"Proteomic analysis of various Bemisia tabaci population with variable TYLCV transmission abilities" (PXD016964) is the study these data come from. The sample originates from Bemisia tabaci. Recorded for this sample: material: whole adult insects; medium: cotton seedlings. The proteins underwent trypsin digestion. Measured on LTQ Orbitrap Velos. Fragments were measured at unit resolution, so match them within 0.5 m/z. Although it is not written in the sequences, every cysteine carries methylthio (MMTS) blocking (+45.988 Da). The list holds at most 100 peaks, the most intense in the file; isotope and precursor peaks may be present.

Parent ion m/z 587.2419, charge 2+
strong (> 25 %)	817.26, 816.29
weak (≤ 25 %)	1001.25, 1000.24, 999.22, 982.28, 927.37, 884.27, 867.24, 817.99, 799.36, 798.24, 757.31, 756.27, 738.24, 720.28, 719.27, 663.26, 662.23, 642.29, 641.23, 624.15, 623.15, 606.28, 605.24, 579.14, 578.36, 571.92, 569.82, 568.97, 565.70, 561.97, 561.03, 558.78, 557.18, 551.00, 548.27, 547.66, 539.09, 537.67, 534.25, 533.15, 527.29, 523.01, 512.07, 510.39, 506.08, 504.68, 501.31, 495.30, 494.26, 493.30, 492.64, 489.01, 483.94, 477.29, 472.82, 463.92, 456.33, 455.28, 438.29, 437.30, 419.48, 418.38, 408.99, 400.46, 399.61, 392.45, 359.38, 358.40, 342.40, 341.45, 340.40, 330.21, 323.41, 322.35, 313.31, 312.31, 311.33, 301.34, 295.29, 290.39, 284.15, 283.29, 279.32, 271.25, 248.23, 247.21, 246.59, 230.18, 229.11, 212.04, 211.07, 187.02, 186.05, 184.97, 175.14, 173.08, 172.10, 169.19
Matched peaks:
533.15  y4
719.27  y6
816.29  y7
408.99  y7(2+)
501.31  y9(2+)
641.23  b7
578.36  precursor-H2O(2+)
534.25  y4 13C
642.29  b7 13C
720.28  y6 13C
817.26  y7 13C
Top candidate: GDGQPGEDQDR (high, 99%)
Chemical formula: C44H68N16O22; Mass error: -0.1 ppm; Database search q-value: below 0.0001; Protein match: CSD domain-containing protein (BEMITA_LOCUS4728, A0A9P0F1Y9); Location: 178-188; Measured neutral mass: 1172.469 Da; Order not fixed by the main ion series: G1-D2, G3-Q4, G6-E7, D8-R11